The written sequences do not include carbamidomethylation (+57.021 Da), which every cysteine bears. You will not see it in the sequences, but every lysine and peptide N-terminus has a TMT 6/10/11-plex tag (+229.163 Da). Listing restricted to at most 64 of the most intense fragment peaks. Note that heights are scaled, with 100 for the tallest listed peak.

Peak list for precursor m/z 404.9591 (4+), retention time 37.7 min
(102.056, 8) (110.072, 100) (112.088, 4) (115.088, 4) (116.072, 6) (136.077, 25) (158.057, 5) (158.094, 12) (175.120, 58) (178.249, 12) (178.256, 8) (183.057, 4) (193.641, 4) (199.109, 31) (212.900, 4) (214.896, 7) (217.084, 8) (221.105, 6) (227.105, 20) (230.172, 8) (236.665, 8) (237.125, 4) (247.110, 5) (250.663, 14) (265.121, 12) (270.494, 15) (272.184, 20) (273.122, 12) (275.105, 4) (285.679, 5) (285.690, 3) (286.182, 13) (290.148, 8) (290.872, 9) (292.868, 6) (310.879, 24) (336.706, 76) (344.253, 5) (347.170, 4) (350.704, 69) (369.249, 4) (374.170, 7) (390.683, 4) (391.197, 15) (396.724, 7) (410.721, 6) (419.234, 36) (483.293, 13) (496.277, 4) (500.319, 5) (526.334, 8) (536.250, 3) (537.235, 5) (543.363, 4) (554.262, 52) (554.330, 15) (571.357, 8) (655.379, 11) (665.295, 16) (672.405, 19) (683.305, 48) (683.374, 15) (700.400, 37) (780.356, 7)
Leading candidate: RNAEHPEYTDR (firm, 99%)
Modifications: only the fixed ones | Elemental formula: C65[13C]4H106N21[15N]O23 | Calculated mass: 1615.7906 Da | Mass error: +10.3 ppm | Share of listed intensity explained: 73% | Protein match: Lysine--tRNA ligase (lysS, B8FZE8) | Protein positions: 384-394 | Neutral mass: 1615.807 Da | Order not fixed by the main ion series: none
Matched peaks:
(102.056, 8)[Imm-E] (110.072, 100)[Imm-H] (112.088, 4)[Imm-R-17] (115.088, 4)[?] (116.072, 6)[?] (136.077, 25)[Imm-Y] (158.057, 5)[?] (158.094, 12)[y1-17] (175.120, 58)[y1] (178.249, 12)[?] (178.256, 8)[?] (183.057, 4)[?] (193.641, 4)[b1^2+] (199.109, 31)[internal PE-28] (212.900, 4)[?] (214.896, 7)[?] (217.084, 8)[internal TD] (221.105, 6)[?] (227.105, 20)[internal PE] (230.172, 8)[tag ion] (236.665, 8)[?] (237.125, 4)[internal YT-28] (247.110, 5)[internal YT-18] (250.663, 14)[b2^2+] (265.121, 12)[internal YT] (270.494, 15)[?] (272.184, 20)[?] (273.122, 12)[y2-17] (275.105, 4)[?] (285.679, 5)[?] (285.690, 3)[?] (286.182, 13)[b3^2+] (290.148, 8)[y2] (290.872, 9)[?] (292.868, 6)[?] (310.879, 24)[?] (336.706, 76)[?] (344.253, 5)[?] (347.170, 4)[?] (350.704, 69)[b4^2+] (369.249, 4)[?] (374.170, 7)[y3-17] (390.683, 4)[y6^2+] (391.197, 15)[y3] (396.724, 7)[?] (410.721, 6)[b5-17^2+] (419.234, 36)[b5^2+] (483.293, 13)[b2-17] (496.277, 4)[?] (500.319, 5)[b2] (526.334, 8)[?] (536.250, 3)[y4-18] (537.235, 5)[y4-17] (543.363, 4)[a3] (554.262, 52)[y4] (554.330, 15)[b3-17] (571.357, 8)[b3] (655.379, 11)[?] (665.295, 16)[y5-18] (672.405, 19)[a4] (683.305, 48)[y5] (683.374, 15)[b4-17] (700.400, 37)[b4] (780.356, 7)[y6]

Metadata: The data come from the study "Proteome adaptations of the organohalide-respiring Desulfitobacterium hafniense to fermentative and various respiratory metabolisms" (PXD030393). The analysed material came from Desulfitobacterium hafniense DCB-2. Experimental condition: strain: DCB-2; material: cells; extract: OFF-Gel peptide fraction; fraction: 05. Proteins were digested with trypsin. Instrument used: Orbitrap Fusion Lumos. Fragmentation used: HCD.